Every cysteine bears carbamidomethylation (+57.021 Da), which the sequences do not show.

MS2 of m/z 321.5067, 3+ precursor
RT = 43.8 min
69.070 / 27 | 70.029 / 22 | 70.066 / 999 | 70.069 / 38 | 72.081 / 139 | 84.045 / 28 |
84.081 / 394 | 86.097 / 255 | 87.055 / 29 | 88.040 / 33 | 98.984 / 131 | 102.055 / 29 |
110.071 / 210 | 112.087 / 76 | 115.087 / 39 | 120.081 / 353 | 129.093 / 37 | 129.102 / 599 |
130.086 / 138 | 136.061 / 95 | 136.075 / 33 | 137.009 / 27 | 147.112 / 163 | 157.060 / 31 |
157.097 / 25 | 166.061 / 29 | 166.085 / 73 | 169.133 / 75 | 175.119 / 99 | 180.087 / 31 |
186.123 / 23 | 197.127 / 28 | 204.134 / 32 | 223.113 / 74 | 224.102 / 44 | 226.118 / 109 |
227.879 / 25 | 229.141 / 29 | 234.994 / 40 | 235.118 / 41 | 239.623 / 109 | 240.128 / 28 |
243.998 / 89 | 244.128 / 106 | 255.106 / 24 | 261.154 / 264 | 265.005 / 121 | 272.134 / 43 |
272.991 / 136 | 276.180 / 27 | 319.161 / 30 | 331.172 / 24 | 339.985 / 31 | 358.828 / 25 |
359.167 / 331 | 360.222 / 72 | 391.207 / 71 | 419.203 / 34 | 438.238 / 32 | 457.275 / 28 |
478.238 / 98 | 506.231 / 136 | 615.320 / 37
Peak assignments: imm. P 70.066 | imm. V 72.081 | imm. K-NH3 84.081 | imm. N 87.055 | imm. D 88.040 | imm. R-NH3 112.087 | imm. F 120.081 | y1-H2O+ 129.102 | y1-NH3+ 130.086 | y1+ 147.112 | internal-PV-CO 169.133 | b3++ 180.087 | internal-PV 197.127 | y4++ 229.141 | y2-NH3+ 244.128 | y2+ 261.154 | internal-DR 272.134 | a3+ 331.172 | b3+ 359.167 | y3+ 360.222 | internal-DRF 419.203 | y7++ 438.238 | y4+ 457.275 | a4+ 478.238 | b4+ 506.231
Interpretation: SDRFPVNK 0.99
Theoretical neutral mass: 961.4981 Da
Mass error: +0.1 ppm
Explained intensity: 64%
Cleavages seen: 6 of 7
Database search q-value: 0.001
Source protein: Receptor-type tyrosine-protein phosphatase zeta (Ptprz1, Q62656)
Protein positions: 1440-1447
Cleavage: one end was not made by the enzyme

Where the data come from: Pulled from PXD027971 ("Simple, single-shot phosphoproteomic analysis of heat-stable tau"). The study's record names Macaca mulatta and Rattus norvegicus. The study develops an antibody-free, single-shot LC-MS/MS method to profile phosphorylation across the whole heat-stable tau protein, first in young versus aged rat frontal cortex and then in rhesus macaque prefrontal cortex. Macaques of different ages, young (<18 years) and aged (>18 years), including an aged animal with known low tau phosphorylation, were analysed. Each sample was run as total lysate and after TiO2 phosphopeptide enrichment, using either DTT or TCEP reduction. The proteins underwent trypsin digestion. Spectra from Q Exactive.